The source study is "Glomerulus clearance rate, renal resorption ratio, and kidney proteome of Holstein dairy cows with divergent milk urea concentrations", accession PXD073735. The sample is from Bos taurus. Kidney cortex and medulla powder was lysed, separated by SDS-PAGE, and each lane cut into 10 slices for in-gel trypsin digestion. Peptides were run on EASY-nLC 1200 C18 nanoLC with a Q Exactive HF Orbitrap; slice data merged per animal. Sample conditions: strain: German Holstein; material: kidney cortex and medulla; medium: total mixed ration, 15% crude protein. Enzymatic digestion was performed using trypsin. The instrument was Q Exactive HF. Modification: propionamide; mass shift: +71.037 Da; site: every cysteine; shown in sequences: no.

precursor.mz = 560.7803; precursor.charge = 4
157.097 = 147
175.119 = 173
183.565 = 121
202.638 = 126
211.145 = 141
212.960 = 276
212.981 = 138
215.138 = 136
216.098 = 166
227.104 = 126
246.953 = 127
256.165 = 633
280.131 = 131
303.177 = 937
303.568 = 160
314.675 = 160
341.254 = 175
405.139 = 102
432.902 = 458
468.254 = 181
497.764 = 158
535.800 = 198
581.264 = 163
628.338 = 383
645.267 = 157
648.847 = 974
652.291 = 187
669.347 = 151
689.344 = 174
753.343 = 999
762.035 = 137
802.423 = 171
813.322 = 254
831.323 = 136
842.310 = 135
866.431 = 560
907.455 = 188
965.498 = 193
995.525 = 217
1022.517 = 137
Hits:
* QCVENADLPEGEKKPIDQR: probable
PTMs: only the fixed ones
Chemical formula: C93H154N28O34S
Calculated monoisotopic mass: 2239.0903 Da
Mass error: +0.8 ppm
Backbone bonds with an ion: 7 of 18
Source protein: 26S proteasome non-ATPase regulatory subunit 1 (PSMD1, A0AAA9TQK0)
Protein's organism: Bos taurus
Order taken from the database: Q1-N5, A6-D7, P9-E10, G11-K14, P15-D17
Fragment ions: 175.119 y1+, 303.177 y2+, 628.338 y5+, 314.675 y5++, 535.800 y9++, 648.847 y11++, 432.902 y11+++, 645.267 b5+, 831.323 b7+, 689.344 b18+++, 813.322 b7-H2O+